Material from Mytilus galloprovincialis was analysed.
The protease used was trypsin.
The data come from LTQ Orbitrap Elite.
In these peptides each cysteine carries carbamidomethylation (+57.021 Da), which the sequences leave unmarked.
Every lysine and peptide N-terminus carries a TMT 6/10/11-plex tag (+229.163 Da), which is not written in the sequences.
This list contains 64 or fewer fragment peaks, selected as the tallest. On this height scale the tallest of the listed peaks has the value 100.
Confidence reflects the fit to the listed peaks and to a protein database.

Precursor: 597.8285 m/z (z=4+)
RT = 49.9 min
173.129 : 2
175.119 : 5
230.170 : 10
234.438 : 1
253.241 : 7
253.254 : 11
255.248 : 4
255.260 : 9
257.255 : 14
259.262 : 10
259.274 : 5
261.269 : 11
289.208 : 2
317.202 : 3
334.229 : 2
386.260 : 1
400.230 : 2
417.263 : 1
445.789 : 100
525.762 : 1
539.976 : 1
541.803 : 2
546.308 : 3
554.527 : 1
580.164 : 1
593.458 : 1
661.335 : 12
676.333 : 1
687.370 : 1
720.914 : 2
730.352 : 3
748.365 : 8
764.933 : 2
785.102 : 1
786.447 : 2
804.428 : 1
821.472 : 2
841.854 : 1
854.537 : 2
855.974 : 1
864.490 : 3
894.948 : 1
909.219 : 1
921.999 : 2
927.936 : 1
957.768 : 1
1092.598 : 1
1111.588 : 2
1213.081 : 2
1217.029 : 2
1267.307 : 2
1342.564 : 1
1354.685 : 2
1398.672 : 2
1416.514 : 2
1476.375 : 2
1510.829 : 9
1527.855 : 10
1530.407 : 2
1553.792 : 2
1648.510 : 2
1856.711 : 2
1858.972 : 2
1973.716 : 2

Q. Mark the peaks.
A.
175.119,y1
230.170,cleaved tag
289.208,a1
317.202,b1
400.230,y3
417.263,a2
546.308,b3
661.335,b4
720.914,y10++
730.352,b5-H2O
748.365,b5
854.537,y5
855.974,y13-NH3++
864.490,y13++
921.999,y14++
1510.829,y11-NH3
1527.855,y11

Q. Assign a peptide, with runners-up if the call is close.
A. SQTDSLSSSQQRPKPQR (99%)

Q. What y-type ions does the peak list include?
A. y1, y3, y5, y10, y11, y13 and y14.

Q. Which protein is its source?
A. Uncharacterized protein (MGAL_10B006584, A0A8B6BZ76), residues 256 to 272.